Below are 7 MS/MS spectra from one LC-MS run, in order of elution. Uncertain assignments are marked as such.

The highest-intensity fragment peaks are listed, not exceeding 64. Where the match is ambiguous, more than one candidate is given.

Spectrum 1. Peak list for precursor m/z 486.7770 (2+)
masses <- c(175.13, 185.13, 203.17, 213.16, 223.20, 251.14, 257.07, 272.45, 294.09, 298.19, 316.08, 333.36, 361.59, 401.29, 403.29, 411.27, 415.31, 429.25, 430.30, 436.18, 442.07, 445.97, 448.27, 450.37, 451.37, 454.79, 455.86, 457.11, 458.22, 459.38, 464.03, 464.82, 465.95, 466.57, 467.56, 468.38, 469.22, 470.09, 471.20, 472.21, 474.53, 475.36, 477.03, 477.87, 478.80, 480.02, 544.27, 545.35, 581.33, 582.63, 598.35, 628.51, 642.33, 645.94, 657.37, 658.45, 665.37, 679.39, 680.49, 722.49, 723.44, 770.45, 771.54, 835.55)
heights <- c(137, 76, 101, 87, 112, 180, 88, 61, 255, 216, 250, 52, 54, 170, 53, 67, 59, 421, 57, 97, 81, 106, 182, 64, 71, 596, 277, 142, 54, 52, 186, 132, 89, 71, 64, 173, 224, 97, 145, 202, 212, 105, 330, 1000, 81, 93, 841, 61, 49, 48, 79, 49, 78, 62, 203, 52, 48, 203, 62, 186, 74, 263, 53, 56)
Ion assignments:
m/z 175.13: y1 or a2
m/z 185.13: b2-18
m/z 203.17: b2
m/z 298.19: b3-18
m/z 316.08: b3
m/z 401.29: a4
m/z 411.27: b4-18
m/z 429.25: b4
m/z 430.30: b4 isotope
m/z 477.87: precursor-18^2
m/z 544.27: y5
m/z 545.35: y5 isotope
m/z 657.37: y6
m/z 658.45: y6 isotope
m/z 679.39: b7-18
m/z 770.45: y7
m/z 771.54: y7 isotope
What it could be:
  TTLLPNGTR (confidence 95%)
Mass error: -0.6 ppm | Precursor neutral mass: 971.539 Da

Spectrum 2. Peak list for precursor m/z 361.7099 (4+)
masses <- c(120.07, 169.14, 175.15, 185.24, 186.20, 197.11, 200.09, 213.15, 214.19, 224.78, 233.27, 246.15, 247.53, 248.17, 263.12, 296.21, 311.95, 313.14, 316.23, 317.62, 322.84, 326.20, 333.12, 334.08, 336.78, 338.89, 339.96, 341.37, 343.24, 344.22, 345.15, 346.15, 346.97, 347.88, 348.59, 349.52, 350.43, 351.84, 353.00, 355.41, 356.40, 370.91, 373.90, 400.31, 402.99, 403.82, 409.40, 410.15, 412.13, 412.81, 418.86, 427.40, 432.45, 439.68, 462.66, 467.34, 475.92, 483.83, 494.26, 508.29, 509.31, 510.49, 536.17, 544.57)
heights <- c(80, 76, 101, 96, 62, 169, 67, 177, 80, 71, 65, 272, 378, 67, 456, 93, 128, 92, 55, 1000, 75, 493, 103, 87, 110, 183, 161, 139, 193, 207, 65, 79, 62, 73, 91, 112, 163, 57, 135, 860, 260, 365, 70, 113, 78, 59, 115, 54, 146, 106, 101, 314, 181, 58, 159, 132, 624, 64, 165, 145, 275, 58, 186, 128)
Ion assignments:
m/z 175.15: y1
m/z 246.15: y2
m/z 247.53: b5^2 or y6^3
m/z 296.21: b6^2
m/z 317.62: y8^3
m/z 353.00: b7^2
m/z 370.91: y6^2
m/z 427.40: y7^2
m/z 475.92: y8^2
m/z 494.26: b5
What it could be:
  GAHLDPLRPLQAR (confidence 90%)
Mass error: -0.1 ppm | Precursor neutral mass: 1442.810 Da

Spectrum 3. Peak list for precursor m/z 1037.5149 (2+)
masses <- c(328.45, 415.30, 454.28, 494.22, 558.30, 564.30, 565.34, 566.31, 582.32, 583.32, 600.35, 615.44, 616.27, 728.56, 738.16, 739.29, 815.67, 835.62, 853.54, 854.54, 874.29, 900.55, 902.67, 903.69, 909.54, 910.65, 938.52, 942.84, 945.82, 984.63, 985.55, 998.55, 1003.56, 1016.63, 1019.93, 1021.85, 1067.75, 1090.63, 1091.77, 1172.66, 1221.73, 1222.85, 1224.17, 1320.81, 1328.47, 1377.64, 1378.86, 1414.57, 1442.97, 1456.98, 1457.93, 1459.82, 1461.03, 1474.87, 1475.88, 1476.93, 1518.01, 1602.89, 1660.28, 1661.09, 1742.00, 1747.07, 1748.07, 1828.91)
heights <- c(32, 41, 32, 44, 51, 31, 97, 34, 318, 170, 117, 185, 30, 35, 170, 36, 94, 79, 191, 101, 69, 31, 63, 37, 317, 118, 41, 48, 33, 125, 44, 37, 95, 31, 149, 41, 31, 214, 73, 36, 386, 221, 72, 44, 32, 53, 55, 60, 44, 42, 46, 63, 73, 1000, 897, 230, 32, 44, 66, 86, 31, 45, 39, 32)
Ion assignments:
m/z 415.30: b5
m/z 582.32: b7-17
m/z 738.16: y12^2
m/z 815.67: y7
m/z 902.67: y8
m/z 903.69: y8 isotope
m/z 1172.66: b11
What it could be:
  KGSAASPSWYHSAQDAVRR (confidence 30%)
Precursor neutral mass: 2073.015 Da

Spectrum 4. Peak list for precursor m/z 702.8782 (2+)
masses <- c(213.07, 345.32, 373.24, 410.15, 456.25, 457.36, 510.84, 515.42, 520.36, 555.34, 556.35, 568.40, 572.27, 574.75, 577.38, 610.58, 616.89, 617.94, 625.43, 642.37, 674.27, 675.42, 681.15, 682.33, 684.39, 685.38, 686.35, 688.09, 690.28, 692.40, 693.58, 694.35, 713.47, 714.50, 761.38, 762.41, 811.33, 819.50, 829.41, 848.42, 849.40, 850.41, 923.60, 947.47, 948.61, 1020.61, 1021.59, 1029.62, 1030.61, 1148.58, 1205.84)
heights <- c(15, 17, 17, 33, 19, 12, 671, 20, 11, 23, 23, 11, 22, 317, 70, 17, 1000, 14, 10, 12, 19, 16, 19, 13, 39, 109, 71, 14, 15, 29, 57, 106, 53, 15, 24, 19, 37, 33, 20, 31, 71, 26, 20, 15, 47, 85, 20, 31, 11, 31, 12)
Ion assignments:
m/z 510.84: y9^2
m/z 616.89: y11^2
m/z 692.40: b7
m/z 713.47: y6
m/z 714.50: y6 isotope
m/z 761.38: a8
m/z 923.60: y8
m/z 1020.61: y9
m/z 1021.59: y9 isotope
What it could be:
  TAPDPPLPQDVVR (confidence 90%)
Mass error: +0.7 ppm | Precursor neutral mass: 1403.742 Da

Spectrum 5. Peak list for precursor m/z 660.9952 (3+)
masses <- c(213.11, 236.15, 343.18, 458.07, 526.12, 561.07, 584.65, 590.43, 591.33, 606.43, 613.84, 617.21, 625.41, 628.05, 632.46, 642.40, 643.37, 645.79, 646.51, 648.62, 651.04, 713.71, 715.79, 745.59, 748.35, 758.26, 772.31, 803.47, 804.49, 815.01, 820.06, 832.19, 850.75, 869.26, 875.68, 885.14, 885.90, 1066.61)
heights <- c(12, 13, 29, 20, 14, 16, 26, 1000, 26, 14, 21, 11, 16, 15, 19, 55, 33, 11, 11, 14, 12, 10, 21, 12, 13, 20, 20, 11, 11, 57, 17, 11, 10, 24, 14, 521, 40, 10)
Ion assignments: no ion series assigned
What it could be: no confident match
Precursor neutral mass: 1979.964 Da

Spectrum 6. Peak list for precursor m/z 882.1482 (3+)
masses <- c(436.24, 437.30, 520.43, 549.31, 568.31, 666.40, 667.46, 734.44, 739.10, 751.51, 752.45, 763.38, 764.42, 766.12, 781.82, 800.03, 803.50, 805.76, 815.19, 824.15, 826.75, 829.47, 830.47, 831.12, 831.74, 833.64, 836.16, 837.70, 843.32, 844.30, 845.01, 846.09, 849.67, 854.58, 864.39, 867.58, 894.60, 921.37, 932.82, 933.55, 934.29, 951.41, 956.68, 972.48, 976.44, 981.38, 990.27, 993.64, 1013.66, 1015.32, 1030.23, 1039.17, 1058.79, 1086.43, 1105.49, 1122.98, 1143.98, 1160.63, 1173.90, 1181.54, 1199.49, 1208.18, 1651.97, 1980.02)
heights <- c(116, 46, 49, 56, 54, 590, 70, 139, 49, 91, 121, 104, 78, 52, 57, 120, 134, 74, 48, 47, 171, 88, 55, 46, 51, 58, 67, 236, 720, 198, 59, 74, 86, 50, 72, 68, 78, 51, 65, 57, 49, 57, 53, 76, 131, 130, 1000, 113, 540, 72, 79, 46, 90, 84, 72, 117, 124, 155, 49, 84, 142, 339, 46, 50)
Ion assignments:
m/z 568.31: b6-18
m/z 666.40: y6
m/z 667.46: y6 isotope
m/z 763.38: y7-17 or y15-18^2
m/z 826.75: b17^2
m/z 894.60: y8
m/z 976.44: y9-17
m/z 981.38: b20-18^2 or b20-17^2
m/z 990.27: b20^2
m/z 993.64: y9
m/z 1143.98: b23^2
m/z 1181.54: y23^2
m/z 1651.97: b17
What it could be:
  ALVQSSTSLLTGGAHEVVNNPPLQLV (confidence 90%)
Mass error: -0.2 ppm | Precursor neutral mass: 2643.423 Da

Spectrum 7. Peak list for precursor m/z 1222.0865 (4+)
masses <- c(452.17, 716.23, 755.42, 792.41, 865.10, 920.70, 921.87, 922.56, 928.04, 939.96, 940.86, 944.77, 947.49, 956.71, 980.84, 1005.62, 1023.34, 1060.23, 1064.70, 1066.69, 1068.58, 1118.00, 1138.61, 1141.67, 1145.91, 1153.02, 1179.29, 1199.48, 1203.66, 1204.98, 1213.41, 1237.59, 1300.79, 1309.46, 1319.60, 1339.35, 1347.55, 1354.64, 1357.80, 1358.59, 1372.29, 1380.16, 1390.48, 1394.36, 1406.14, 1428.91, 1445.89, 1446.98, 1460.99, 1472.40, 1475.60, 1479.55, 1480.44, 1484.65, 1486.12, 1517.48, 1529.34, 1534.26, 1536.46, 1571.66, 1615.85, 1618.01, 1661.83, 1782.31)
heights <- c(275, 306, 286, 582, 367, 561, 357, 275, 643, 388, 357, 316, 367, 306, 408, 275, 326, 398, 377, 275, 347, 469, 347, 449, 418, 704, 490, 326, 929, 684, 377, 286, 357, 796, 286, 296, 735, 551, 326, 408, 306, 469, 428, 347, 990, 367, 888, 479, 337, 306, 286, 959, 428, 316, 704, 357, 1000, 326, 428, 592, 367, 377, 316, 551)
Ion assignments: no ion series assigned
What it could be: unassigned
Precursor neutral mass: 4884.317 Da

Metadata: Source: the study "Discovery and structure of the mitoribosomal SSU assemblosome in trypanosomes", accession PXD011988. The sample derives from Trypanosoma brucei brucei TREU927. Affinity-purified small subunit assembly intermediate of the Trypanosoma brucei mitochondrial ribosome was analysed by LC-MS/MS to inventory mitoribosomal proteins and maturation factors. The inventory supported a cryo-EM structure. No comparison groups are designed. Sample details: strain: TREU927; material: affinity-purified mitoribosomal small subunit assembly intermediate. Digestion protease: trypsin. For these measurements the instrument was LTQ Orbitrap Elite. Expect fragment mass errors of up to 0.5 m/z.